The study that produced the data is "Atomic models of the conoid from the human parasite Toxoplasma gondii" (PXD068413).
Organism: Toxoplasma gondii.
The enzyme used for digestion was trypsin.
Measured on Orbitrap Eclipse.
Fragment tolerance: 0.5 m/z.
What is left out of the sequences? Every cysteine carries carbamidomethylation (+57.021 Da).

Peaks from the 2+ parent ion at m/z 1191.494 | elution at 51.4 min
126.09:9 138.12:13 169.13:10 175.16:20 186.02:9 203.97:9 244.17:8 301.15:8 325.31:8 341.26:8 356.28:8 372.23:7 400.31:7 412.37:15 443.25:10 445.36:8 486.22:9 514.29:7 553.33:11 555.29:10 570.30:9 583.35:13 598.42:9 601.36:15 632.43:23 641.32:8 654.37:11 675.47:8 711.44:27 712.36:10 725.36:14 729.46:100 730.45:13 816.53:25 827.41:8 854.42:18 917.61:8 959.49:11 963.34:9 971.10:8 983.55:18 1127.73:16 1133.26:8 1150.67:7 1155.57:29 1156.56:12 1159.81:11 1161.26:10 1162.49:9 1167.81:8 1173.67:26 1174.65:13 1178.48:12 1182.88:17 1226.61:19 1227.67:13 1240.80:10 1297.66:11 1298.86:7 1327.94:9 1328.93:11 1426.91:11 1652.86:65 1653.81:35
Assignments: 175.16 = y1; 186.02 = a3; 301.15 = a4; 443.25 = b6; 486.22 = a7; 514.29 = b7; 553.33 = y4; 583.35 = b8-H2O; 601.36 = b8; 654.37 = y5; 725.36 = y6; 827.41 = b10; 854.42 = y7; 983.55 = y8; 1155.57 = y10; 1182.88 = p-H2O++; 1226.61 = y11; 1297.66 = y12; 1298.86 = y12 13C; 1426.91 = y13; 1652.86 = y15; 1653.81 = y15 13C
Assignment: AAADGGASEPEEAAGDEEATFACR
Probability: 99%
Runners-up: -
Matched intensity: 39% | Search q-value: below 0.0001 | Protein's organism: Toxoplasma gondii | Measured neutral mass: 2380.973 Da